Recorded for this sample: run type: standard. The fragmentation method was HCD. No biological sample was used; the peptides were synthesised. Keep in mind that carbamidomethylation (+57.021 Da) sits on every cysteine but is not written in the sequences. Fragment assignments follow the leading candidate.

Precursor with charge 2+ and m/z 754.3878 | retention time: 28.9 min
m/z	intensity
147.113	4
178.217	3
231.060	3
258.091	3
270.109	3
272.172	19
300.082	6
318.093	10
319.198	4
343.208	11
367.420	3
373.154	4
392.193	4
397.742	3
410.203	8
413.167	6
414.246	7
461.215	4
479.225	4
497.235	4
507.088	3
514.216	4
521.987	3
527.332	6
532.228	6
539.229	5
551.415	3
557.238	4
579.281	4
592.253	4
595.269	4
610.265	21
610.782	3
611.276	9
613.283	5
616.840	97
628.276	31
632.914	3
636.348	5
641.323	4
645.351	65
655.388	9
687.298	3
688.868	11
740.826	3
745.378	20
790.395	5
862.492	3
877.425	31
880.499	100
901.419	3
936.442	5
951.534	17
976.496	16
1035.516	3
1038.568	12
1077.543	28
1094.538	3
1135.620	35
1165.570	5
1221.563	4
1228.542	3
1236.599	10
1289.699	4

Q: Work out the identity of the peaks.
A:
mz,ion
272.172,y2+ +PR
343.208,y3+ +A
414.246,y4+ +A
527.332,y5+ +L
655.388,y7+ +GA
880.499,y9+ +PQ
951.534,y10+ +A
1038.568,y11+ +S
1135.620,y12+ +P
616.840,y13++ +P
1289.699,y14+ +G
645.351,y14++
688.868,y15++ +S
373.154,b4+
557.238,b6+ +PS
628.276,b7+ +A
1094.538,b12+
1165.570,b13+ +A
1236.599,b14+ +A
636.348,y14-H2O++
258.091,b3-H2O+
539.229,b6-H2O+
610.265,b7-H2O+
745.378,precursor-H2O++

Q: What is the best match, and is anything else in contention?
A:
#1 MSGPPSAPQGALAAPR [confident]

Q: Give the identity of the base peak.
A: m/z 880.499 is identified as y9+, representing the last 9 residues (PQGALAAPR), charge 1+.

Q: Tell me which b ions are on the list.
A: b4, b6, b7, b12, b13 and b14.